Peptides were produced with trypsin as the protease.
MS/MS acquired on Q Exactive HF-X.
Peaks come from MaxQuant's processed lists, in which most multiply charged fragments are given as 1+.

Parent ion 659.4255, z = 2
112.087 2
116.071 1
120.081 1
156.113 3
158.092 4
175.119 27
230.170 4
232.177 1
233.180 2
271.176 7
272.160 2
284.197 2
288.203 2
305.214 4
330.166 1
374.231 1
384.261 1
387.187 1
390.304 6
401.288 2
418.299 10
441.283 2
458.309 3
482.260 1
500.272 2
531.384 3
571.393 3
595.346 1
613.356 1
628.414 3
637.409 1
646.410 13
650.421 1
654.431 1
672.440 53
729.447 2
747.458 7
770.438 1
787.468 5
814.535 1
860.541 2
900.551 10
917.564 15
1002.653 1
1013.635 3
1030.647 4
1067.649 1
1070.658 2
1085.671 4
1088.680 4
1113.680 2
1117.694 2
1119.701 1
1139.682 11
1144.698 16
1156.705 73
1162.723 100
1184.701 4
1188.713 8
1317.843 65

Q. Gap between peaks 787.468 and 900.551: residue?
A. The spacing of 113.083 matches leucine or isoleucine (L/I), whose residue mass is 113.084.

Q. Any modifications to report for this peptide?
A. Yes, list a TMTpro tag on the N-terminus.

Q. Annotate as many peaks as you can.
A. y1 +R = 175.119; y2 +L = 288.203; y3 +L = 401.288; y4 +G = 458.309; y5 +L = 571.393; y6 +T = 672.440; y7 +D = 787.468; y8 +L = 900.551; b1 +[TMTpro]-I = 418.299; b2 +L = 531.384; b3 +D = 646.410; b4 +T = 747.458; b5 +L = 860.541; b6 +G = 917.564; b7 +L = 1030.647; y1-NH3 = 158.092; y2-NH3 = 271.176; y3-NH3 = 384.261; y4-NH3 = 441.283; y6-H2O = 654.431; y7-NH3 = 770.438; b4-H2O = 729.447; a1 = 390.304; a7 = 1002.653; parent-H2O++ = 650.421; parent = 1317.843; internal-TLG = 272.160; internal-LGL = 284.197; internal-LDT = 330.166; internal-DTLG = 387.187; immonium R-NH3 = 112.087; intact tag = 305.214

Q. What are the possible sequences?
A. [TMTpro]-ILDTLGLLR
Certainty: 99%

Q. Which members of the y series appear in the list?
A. y1, y2, y3, y4, y5, y6, y7 and y8.

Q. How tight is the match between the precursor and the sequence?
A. A theoretical m/z of 659.4249 puts the error at +0.9 ppm.

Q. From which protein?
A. Kanadaptin (SLC4A1AP, Q9BWU0), residues 383 to 391.